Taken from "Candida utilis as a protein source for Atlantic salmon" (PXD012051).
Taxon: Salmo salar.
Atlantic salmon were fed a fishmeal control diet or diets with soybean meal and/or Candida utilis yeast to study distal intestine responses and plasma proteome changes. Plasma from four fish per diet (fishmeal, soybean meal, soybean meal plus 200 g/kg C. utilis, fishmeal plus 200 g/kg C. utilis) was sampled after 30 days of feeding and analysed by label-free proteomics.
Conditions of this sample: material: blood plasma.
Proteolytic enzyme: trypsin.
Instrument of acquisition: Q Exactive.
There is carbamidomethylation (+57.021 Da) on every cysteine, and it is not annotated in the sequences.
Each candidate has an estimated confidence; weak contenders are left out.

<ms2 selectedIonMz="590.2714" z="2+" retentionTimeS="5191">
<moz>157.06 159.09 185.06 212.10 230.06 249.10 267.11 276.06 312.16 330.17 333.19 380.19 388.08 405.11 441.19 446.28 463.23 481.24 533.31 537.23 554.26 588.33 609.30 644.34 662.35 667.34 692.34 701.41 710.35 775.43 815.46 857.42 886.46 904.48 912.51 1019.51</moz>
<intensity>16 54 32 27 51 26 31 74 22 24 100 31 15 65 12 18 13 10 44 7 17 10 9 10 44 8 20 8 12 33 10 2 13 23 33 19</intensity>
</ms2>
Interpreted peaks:
  333.19 y2 +WK
  446.28 y3 +L
  533.31 y4 +S
  662.35 y5 +E
  775.43 y6 +L
  904.48 y7 +E
  1019.51 y8 +D
  276.06 b2 +CD
  405.11 b3 +E
  644.34 y5-H2O
  886.46 y7-H2O
  312.16 int(LES-H2O)
  330.17 int(LES)
  159.09 imm. W
Proposed peptide: CDELESLWK
Confidence in the match: 99%
PTMs: only the fixed ones | Elemental formula: C51H78N12O18S | Protein match: Integrin beta (ITB1, C0HBK5) | Position in protein: 76-84 | Protein's organism: Salmo salar | Measured neutral mass: 1178.528 Da | Residues whose order the peaks leave open: W8-K9
Likely co-fragmented peptide: EHITQTFPNINDLVK, 3+, precursor 590.31. Ions: b2 267.11, b3 380.19, b4 481.24, y5 588.33, b5 609.30, y6 701.41, b6 710.35, y7 815.46, y8 912.51